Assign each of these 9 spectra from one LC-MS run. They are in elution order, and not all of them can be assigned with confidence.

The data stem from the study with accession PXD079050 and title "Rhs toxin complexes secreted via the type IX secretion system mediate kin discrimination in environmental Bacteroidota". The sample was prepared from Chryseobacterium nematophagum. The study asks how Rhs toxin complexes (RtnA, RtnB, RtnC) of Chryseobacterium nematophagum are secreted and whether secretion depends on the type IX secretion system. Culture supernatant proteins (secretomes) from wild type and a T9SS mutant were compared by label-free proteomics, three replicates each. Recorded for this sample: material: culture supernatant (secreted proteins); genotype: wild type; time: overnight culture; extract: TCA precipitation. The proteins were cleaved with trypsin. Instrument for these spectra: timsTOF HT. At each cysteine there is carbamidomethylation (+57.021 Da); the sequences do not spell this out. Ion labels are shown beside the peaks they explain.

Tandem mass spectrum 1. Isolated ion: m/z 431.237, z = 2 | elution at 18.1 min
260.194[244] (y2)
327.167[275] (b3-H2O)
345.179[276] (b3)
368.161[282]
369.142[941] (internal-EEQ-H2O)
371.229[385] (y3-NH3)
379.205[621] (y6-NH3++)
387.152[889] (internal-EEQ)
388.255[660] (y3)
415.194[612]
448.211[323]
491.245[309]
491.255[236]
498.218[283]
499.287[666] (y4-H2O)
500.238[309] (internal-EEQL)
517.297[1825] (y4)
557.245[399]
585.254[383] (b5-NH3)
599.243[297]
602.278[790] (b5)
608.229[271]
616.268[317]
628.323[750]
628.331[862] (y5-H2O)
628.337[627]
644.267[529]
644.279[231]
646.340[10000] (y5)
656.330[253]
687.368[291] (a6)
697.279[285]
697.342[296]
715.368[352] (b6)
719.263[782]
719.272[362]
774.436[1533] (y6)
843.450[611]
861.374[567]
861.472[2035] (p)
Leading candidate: SKEEQLK (confidence 0.99)
Bond coverage: 6 of 6
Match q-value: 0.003
Termini: one end was not made by the enzyme

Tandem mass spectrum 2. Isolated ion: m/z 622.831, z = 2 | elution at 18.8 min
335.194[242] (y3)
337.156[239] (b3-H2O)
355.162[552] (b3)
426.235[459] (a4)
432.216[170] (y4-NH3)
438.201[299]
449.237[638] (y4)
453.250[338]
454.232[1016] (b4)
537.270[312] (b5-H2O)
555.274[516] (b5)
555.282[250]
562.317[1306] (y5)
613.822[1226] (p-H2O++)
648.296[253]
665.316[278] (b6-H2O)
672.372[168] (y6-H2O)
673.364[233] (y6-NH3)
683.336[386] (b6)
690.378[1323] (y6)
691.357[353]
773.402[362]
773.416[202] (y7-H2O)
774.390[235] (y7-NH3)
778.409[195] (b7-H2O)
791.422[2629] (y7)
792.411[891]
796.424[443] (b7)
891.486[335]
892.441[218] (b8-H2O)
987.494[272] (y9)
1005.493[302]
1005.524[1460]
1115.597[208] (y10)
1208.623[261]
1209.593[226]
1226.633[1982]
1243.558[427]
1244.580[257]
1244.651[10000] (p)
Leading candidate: EKN[-17.0265]VTQINTSK (confidence 0.75); or none of these (confidence 0.25)

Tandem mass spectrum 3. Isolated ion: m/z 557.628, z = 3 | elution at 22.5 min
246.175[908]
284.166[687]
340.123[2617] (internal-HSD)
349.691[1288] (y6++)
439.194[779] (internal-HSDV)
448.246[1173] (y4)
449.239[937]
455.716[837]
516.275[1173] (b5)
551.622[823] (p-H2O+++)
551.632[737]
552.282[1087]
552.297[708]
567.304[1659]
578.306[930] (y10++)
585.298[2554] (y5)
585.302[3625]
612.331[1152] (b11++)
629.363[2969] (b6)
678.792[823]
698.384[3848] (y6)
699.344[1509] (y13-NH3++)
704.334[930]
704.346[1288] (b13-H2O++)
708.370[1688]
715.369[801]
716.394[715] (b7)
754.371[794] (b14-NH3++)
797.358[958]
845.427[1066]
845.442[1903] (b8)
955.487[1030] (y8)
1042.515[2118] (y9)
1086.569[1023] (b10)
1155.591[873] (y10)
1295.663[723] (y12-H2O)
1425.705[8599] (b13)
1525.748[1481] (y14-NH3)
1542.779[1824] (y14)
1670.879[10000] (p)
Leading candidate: KQTGTISQ[+0.9840]QLHSDVK (confidence 0.95); or KQTGTISQQ[+0.9840]LHSDVK (confidence 0.05)
Bond coverage: 9 of 14
Protein match: Lipoprotein (D1632_13195, A0A3M7L8L6)

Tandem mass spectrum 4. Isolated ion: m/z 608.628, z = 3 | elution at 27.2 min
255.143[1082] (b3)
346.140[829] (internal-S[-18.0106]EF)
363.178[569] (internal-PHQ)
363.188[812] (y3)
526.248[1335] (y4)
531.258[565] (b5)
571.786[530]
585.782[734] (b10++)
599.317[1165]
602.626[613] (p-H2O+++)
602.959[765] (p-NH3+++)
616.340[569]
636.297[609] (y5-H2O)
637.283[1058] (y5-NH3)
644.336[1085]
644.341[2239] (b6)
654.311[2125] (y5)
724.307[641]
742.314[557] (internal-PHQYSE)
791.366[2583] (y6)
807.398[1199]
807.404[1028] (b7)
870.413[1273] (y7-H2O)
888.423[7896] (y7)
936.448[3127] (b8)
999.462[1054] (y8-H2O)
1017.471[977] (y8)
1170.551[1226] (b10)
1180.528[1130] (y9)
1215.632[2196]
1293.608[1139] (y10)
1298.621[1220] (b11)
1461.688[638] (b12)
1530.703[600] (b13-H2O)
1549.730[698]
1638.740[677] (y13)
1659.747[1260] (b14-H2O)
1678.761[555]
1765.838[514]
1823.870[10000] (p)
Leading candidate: GKS[-18.0106]EFIYEPHQYSEK (confidence 0.45); or GKSE[-18.0106]FIYEPHQYSEK (confidence 0.40)

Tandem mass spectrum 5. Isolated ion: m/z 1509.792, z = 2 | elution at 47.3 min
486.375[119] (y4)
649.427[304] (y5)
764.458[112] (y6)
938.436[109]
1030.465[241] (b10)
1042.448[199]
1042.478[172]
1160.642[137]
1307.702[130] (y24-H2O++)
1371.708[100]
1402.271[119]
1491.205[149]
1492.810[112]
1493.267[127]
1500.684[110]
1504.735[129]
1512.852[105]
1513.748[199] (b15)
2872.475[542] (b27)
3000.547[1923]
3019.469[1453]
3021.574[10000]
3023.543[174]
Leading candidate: ELGSPSQ[+0.9840]KSDDGVLVAYPNPAKDYLIIK (confidence 0.40); or none of these (confidence 0.60)

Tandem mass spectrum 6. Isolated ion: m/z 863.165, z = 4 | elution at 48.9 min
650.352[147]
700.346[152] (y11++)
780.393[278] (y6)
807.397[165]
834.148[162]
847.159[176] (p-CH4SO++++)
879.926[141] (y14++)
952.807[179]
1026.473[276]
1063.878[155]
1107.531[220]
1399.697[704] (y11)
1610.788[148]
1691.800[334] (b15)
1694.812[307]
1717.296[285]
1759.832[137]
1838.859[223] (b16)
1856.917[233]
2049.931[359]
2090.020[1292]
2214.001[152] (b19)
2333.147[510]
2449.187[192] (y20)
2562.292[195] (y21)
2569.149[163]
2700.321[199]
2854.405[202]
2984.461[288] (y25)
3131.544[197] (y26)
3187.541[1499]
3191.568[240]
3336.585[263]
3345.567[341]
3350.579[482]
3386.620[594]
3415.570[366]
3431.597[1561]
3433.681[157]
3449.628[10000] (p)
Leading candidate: NM[+15.9949]GFEGVHLDIEPHVFPDYKDNVELYAQ[+0.9840]R (confidence 0.80); or none of these (confidence 0.20)

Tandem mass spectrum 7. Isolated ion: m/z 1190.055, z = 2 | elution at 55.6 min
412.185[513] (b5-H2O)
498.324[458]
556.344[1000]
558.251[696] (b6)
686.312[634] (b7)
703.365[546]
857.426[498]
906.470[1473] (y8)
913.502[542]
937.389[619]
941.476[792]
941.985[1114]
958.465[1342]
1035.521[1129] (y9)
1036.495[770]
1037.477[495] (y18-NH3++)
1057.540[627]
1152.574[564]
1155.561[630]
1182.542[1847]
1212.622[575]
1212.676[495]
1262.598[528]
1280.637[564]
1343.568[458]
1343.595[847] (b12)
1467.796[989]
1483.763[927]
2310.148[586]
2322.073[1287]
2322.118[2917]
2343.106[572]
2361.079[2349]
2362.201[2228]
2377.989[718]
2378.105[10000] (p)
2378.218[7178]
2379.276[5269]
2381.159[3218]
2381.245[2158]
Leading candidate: TDAAAQQSYYMIEGFNEALQK via the M+1 peak (confidence 0.40); or TDAAAQQSYYMIEGFNEALQ[+0.9840]K (confidence 0.05); or TDAAAQQSYYMIEGFN[+0.9840]EALQK (confidence 0.05); or none of these (confidence 0.50)

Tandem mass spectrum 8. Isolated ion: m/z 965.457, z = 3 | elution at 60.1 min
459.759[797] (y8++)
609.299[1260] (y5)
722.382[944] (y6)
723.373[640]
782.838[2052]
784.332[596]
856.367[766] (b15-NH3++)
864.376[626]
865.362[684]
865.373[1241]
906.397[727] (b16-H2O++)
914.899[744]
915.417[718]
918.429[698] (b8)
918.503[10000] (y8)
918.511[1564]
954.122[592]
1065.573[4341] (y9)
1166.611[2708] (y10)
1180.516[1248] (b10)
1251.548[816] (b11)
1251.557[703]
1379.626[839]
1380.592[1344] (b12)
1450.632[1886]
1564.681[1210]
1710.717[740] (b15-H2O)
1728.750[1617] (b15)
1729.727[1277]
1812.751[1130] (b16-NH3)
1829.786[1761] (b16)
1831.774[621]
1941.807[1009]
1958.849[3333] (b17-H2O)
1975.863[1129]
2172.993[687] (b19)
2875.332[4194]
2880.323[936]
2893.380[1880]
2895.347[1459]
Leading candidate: KNN[+0.9840]GVCIMDFAEANYTFPVINSNFK (confidence 0.75); or KN[+0.9840]NGVCIMDFAEANYTFPVINSNFK (confidence 0.15)

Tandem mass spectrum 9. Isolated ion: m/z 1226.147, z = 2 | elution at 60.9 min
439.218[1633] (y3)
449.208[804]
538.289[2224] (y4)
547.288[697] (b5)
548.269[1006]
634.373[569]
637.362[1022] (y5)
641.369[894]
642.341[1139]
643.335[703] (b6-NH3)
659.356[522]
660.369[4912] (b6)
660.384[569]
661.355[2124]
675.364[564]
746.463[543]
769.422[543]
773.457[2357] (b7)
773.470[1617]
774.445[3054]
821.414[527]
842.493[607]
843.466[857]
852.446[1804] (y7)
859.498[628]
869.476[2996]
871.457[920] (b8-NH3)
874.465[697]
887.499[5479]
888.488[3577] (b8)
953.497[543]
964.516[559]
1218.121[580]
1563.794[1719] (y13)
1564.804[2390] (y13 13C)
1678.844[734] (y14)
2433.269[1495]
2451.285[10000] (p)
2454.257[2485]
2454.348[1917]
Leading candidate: VFTAQLLN[+0.9840]PELPQFTNVVYEK (confidence 0.60); or VFTAQLLNPELPQ[+0.9840]FTNVVYEK (confidence 0.20); or none of these (confidence 0.20)